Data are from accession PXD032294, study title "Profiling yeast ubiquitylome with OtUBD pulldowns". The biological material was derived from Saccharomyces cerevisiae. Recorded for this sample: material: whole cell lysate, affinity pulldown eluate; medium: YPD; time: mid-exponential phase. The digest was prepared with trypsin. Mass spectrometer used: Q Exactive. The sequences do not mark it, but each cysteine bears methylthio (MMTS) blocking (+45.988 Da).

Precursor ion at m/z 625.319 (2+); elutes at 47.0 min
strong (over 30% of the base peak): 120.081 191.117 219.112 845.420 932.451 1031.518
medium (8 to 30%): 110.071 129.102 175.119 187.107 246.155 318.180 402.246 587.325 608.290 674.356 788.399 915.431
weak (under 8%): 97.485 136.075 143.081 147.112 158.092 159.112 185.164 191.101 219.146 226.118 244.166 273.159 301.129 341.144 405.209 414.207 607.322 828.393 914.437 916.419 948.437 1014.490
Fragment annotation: 175.12 is y1, 246.16 is y2, 402.25 is y4, 587.33 is y6, 674.36 is y7, 788.40 is y8, 845.42 is y9, 932.45 is y10, 1031.52 is y11, 219.11 is b2, 318.18 is b3, 405.21 is b4, 158.09 is y1-NH3, 828.39 is y9-NH3, 414.21 is y9-H2O++, 914.44 is y10-H2O, 915.43 is y10-NH3, 1014.49 is y11-NH3, 191.12 is a2, 159.11 is int. VS-CO, 187.11 is int. VS, 120.08 is imm F
Proposed sequence: AFVSGNSGQGVAR
Conf.: secure, 99%
Competing matches: none
Mods: none; Elemental formula: C52H84N18O18; Calculated monoisotopic mass: 1248.6211 Da; Backbone bonds with an ion: 9 of 12; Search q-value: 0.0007; Species: Saccharomyces cerevisiae; Cleavage: one end was not made by the enzyme; Residues the ladder does not order: A1-F2, G8-Q9, G10-V11